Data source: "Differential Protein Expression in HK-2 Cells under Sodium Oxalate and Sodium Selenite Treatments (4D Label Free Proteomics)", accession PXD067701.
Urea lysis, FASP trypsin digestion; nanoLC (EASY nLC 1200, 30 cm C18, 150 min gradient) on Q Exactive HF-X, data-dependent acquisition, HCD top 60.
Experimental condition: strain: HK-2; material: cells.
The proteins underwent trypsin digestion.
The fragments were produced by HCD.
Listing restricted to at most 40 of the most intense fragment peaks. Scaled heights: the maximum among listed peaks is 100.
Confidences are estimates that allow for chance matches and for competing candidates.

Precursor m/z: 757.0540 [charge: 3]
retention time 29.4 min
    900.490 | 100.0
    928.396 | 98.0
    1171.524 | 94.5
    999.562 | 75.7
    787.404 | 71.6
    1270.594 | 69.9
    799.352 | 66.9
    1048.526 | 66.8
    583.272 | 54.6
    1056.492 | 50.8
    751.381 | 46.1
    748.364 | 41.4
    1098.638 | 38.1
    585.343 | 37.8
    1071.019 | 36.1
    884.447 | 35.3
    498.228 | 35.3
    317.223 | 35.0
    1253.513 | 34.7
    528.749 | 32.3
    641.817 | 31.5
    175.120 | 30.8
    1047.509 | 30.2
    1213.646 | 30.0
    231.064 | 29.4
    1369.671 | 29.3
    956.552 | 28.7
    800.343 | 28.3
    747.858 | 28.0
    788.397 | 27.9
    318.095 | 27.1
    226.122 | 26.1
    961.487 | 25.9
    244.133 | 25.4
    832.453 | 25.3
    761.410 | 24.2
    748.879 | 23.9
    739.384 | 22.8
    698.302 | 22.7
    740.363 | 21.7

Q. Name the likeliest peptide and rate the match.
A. KGGDQTSLLVVDKETDNMYR
Chance of being right: 0.99
Close rivals: n/a

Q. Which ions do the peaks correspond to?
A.
ion	m/z
y1	175.120
y4	583.272
y5	698.302
y6	799.352
y7	928.396
y8	1056.492
y8^2+	528.749
y9	1171.524
y10	1270.594
y11	1369.671
y19^2+	1071.019
b8	787.404
b9	900.490
b10	999.562
b11	1098.638
b12	1213.646
b3-NH3	226.122
prec-NH3^3+	751.381
int. DK	244.133

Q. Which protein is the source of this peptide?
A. Na(+)/H(+) exchange regulatory cofactor NHE-RF3 (PDZK1, Q5T2W1), residues 310 to 329; the same sequence is also encoded elsewhere (other genes: 1).

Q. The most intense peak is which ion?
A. m/z: 900.490 | Ion: b9 | Description: the first 9 residues (KGGDQTSLL), charge 1+

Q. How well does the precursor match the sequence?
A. m/z calculated: 757.0425. Resulting error: +15.2 ppm.